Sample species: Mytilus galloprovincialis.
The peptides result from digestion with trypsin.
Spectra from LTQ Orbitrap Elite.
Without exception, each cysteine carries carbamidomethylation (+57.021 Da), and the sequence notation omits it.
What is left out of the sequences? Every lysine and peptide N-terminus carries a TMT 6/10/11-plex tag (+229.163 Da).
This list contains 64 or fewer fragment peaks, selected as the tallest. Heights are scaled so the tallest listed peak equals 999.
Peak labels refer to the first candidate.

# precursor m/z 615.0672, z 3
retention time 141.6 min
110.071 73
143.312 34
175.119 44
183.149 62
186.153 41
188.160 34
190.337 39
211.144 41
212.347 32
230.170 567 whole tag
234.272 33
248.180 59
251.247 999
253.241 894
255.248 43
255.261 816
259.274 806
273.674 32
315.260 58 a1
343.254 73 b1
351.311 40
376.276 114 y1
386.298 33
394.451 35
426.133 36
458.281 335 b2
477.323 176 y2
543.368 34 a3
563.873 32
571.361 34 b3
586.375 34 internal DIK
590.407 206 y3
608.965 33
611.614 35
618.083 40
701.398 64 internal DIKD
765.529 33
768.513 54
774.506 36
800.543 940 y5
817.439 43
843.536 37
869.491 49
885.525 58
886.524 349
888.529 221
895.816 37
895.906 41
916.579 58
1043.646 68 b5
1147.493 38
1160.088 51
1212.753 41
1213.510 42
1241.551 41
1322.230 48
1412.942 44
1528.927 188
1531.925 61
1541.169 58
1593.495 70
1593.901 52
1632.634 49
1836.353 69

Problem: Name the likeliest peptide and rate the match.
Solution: LDIKDPLITK
ID confidence: 99%
Also possible: none close

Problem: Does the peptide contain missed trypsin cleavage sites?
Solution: Number missed: 1, directly after K4.

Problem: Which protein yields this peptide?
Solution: BTB/POZ domain-containing protein 16 (MGAL_10B092094, A0A8B6BHP5), residues 311 to 320.

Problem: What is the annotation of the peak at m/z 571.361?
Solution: Assignment for m/z 571.361: b3, i.e. the first 3 residues (LDI), charge 1+.

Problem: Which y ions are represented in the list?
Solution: y1, y2, y3 and y5.